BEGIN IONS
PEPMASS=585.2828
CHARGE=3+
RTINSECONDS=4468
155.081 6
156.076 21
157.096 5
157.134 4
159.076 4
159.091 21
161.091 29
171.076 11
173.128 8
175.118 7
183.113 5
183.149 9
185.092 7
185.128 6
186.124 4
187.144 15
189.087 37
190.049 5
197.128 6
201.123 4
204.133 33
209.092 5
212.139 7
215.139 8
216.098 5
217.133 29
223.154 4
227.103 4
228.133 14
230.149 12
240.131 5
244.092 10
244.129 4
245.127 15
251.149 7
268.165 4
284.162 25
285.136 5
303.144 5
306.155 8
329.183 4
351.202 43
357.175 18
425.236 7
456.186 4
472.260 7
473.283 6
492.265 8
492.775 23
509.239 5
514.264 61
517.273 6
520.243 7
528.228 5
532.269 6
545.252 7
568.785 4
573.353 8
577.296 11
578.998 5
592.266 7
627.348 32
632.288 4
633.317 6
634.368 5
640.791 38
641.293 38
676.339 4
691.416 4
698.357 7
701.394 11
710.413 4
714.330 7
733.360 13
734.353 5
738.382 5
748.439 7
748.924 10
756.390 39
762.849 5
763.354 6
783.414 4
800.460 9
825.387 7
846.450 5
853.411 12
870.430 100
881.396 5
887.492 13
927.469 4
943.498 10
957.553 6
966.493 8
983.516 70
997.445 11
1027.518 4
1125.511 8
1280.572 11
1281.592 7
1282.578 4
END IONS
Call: TKPFPWGDGNHTLFH - 0.90
Chemical formula: C83H112N22O21
Monoisotopic mass: 1752.8372 Da
Mass error: -6.1 ppm
Explained intensity: 17%
Bonds covered: 9 of 14
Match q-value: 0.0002
Neutral mass: 1752.827 Da
Stretches of unproven order: T1-K2, G7-D8, G9-H11, T12-L13
Interpreted peaks:
641.293  y11^2 13C
640.791  y11^2
156.076  y1
159.091  imm. W
230.149  b2
997.445  y9
1280.572  y11
212.139  b2-H2O
825.387  y7
714.330  y12^2
592.266  y10^2
763.354  y13^2 13C
517.273  y4
303.144  y2
762.849  y13^2

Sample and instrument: In terms of species, the sample is from Cricetulus griseus. The sample: strain: CHO-K1 (monoclonal antibody producing); material: cells; medium: SFM-II; treatment: temperature shift to 31 °C. The protease used was trypsin. Instrument = Orbitrap Eclipse; fragmentation = HCD.